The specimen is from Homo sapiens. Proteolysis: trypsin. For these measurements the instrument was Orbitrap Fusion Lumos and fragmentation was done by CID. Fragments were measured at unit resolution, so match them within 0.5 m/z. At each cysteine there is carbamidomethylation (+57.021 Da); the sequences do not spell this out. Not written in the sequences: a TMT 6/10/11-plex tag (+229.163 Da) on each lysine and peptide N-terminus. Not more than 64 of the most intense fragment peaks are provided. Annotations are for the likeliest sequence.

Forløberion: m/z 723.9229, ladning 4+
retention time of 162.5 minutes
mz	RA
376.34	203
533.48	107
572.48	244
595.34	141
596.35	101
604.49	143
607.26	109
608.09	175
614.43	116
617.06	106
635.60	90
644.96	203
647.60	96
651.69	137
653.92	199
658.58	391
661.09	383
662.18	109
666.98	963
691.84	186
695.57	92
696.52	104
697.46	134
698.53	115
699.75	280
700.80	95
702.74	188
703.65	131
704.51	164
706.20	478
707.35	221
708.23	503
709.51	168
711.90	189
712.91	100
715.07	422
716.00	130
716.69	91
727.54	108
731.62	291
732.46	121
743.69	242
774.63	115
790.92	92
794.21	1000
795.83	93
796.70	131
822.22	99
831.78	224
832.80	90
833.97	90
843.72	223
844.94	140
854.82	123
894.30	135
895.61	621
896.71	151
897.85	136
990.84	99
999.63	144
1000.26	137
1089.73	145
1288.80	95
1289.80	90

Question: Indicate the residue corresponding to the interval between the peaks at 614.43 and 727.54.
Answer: Spacing 113.11 -> leucine or isoleucine (L/I), residue mass 113.08.

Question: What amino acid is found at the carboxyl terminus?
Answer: Lysine, written K.

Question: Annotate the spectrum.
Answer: y1 +K 376.34 | y3 +PV 572.48 | y4 +H 709.51 | y10++ 658.58 | y11++ +V 708.23 | y12++ +A 743.69 | y13++ +T 794.21 | y14++ +V 843.72 | y15++ +T 894.30 | y17++ +PN 999.63 | y17+++ 666.98 | b4 614.43 | b5 +L 727.54 | b7 +PA 895.61 | b12++ 704.51 | b11-H2O 1288.80 | b12-H2O++ 695.57 | b7 iso1 896.71 | b11-H2O iso1 1289.80

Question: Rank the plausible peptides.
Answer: AEPSLPAPNTVTAVTAAHILHPVK (confident)

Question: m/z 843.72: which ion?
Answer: Ion: y14++. m/z: 843.72. Corresponds to the last 14 residues (VTAVTAAHILHPVK), charge 2+.